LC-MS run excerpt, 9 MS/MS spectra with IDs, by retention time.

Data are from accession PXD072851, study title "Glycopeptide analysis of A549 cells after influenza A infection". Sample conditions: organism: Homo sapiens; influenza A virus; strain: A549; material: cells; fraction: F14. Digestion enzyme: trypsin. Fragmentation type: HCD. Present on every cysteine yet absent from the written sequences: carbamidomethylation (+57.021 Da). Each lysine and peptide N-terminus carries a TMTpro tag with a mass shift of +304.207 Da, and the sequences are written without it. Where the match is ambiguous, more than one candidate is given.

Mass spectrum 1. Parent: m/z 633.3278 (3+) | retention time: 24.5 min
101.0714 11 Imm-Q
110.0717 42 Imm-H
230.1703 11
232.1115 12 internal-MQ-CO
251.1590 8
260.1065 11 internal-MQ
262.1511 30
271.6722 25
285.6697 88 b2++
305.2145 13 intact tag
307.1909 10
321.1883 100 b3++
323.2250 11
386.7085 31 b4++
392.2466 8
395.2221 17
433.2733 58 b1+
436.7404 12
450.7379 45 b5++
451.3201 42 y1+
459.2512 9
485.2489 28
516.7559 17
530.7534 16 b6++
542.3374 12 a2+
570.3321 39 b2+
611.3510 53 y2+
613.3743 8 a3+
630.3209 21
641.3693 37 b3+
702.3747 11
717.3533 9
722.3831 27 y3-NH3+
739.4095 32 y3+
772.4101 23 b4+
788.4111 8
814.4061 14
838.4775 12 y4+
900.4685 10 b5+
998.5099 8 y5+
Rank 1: QHAMQCVQCK
Confidence: very strong
Molecular formula: C66[13C]14H134N20[15N]4O22S3; Monoisotopic mass: 1896.9618 Da; Source protein: Four and a half LIM domains protein 2 (FHL2, Q14192); Taxon: Homo sapiens

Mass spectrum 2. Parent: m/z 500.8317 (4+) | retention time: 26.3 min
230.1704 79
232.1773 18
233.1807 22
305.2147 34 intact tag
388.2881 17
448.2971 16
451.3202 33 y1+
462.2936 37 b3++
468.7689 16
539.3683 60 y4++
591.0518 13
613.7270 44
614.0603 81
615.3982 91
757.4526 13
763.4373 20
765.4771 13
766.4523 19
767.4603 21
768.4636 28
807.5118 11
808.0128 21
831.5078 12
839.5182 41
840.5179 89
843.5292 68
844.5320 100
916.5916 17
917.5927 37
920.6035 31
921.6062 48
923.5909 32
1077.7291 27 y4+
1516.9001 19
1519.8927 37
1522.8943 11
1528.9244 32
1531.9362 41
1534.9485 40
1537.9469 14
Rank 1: GKEPPKK
Confidence: strong
Molecular formula: C67[13C]28H162N14[15N]8O22; Monoisotopic mass: 1999.2936 Da; Source protein: Heterogeneous nuclear ribonucleoprotein D-like (HNRNPDL, O14979); Taxon: Homo sapiens

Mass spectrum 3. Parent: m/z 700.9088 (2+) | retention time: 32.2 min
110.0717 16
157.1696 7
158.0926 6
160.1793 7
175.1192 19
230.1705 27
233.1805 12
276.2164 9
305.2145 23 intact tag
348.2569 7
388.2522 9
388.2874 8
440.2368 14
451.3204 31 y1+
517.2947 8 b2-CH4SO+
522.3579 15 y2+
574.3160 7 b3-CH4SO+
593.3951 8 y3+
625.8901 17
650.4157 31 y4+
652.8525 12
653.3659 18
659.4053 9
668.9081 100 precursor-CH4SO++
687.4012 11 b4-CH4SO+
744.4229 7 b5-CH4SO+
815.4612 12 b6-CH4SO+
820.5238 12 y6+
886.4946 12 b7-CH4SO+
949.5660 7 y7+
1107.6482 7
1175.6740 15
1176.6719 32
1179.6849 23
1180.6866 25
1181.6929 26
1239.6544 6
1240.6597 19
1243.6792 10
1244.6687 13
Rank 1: M[+15.9949]EGIGAAK
Confidence: very strong
Molecular formula: C48[13C]14H107N11[15N]4O18S; Monoisotopic mass: 1399.7990 Da; Source protein: Zinc finger and BTB domain-containing protein 4 (ZBTB4, Q9P1Z0); Taxon: Homo sapiens

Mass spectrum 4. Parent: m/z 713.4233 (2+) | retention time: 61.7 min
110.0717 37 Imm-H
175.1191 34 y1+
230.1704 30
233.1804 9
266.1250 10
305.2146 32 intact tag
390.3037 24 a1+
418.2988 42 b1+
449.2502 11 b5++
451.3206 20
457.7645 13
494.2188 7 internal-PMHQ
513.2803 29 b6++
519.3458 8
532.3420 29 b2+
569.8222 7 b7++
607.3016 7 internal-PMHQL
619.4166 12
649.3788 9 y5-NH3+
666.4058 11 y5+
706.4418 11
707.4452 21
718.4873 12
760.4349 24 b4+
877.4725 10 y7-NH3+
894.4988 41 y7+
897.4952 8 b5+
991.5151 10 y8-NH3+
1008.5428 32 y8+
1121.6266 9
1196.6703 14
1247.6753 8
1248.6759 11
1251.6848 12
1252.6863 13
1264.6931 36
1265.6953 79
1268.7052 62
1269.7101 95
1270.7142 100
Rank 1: LNPMHQLLR
Confidence: very strong
Molecular formula: C57[13C]7H109N17[15N]2O15S; Monoisotopic mass: 1424.8247 Da

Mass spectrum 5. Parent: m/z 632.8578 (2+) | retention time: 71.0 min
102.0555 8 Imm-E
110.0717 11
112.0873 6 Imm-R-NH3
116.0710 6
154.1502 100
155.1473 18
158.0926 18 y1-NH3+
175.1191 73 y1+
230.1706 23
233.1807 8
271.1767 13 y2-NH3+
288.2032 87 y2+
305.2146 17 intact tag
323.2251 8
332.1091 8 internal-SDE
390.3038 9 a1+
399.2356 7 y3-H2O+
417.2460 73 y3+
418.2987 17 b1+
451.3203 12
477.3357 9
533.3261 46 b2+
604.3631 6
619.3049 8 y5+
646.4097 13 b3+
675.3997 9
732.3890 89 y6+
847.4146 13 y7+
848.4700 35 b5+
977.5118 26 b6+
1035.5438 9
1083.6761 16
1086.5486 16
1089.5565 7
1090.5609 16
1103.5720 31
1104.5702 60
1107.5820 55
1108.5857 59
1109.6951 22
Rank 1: LDISDELR
Confidence: very strong
Molecular formula: C48[13C]7H94N12[15N]2O19; Monoisotopic mass: 1263.6995 Da; Source protein: Retinoblastoma-like protein 2 (RBL2, Q08999); Taxon: Homo sapiens

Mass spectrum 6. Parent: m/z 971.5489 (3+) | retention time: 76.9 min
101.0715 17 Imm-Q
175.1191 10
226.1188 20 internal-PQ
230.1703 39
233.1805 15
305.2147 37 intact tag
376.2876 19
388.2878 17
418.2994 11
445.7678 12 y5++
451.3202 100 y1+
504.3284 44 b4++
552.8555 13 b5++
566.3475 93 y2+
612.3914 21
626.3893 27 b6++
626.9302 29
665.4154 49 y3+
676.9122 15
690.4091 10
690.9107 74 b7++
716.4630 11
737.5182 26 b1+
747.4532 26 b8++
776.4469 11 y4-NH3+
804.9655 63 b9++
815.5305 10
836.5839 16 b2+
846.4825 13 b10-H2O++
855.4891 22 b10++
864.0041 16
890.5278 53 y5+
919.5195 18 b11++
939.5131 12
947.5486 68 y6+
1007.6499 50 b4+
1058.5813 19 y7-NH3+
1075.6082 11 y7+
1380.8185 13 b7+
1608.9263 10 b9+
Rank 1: KVGNPFELDTQQGPQVDK
Confidence: very strong
Molecular formula: C111[13C]21H213N27[15N]6O39; Monoisotopic mass: 2911.6225 Da; Source protein: Aldehyde dehydrogenase X, mitochondrial (ALDH1B1, P30837); Taxon: Homo sapiens

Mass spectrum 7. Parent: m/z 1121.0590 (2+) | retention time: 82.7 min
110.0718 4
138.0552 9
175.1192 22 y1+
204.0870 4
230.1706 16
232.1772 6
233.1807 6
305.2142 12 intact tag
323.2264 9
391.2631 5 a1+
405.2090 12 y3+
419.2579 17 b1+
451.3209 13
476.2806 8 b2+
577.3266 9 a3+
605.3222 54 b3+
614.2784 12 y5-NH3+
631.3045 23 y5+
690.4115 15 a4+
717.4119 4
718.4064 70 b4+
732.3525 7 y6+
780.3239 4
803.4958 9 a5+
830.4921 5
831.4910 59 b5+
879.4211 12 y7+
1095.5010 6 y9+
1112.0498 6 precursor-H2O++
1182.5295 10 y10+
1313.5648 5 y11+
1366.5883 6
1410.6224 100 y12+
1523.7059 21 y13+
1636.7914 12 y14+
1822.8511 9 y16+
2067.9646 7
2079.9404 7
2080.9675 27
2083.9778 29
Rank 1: NGEIIPMSSEFTPETER
Confidence: very strong
Molecular formula: C90[13C]7H154N22[15N]2O34S; Monoisotopic mass: 2240.0956 Da; Source protein: Protein phosphatase 1H (PPM1H, Q9ULR3); Taxon: Homo sapiens

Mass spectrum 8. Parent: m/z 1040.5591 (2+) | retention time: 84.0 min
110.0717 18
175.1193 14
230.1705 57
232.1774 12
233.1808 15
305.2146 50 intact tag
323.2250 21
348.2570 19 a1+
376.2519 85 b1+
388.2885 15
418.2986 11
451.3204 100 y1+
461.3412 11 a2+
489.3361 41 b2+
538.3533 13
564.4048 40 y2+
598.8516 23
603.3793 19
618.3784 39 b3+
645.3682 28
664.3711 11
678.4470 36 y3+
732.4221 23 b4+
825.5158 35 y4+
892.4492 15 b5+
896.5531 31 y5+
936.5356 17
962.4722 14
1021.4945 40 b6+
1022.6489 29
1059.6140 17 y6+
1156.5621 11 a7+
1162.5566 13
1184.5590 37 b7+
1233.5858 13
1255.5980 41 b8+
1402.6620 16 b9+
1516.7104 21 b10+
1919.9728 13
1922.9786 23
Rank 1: AIENCEYAFNLK
Confidence: very strong
Molecular formula: C81[13C]14H148N18[15N]4O27S; Monoisotopic mass: 2079.0956 Da; Source protein: Mothers against decapentaplegic homolog 2 (SMAD2, Q15796); Taxon: Homo sapiens

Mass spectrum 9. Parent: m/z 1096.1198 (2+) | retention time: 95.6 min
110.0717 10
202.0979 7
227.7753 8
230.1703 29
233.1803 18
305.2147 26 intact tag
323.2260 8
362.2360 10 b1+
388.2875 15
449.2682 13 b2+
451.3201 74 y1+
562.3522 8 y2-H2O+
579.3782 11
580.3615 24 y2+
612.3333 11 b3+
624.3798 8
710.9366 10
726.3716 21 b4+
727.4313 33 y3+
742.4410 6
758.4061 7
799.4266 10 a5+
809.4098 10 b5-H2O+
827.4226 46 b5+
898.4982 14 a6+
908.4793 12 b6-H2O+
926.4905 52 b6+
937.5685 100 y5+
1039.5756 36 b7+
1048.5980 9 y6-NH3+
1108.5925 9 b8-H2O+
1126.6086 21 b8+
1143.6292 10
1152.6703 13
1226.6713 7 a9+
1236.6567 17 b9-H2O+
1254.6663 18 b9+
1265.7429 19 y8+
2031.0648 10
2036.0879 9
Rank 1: GSYNTVLSQPLFEK
Confidence: very strong
Molecular formula: C88[13C]14H161N19[15N]4O29; Monoisotopic mass: 2190.2182 Da; Source protein: Protein FAM171A1 (FAM171A1, Q5VUB5); Taxon: Homo sapiens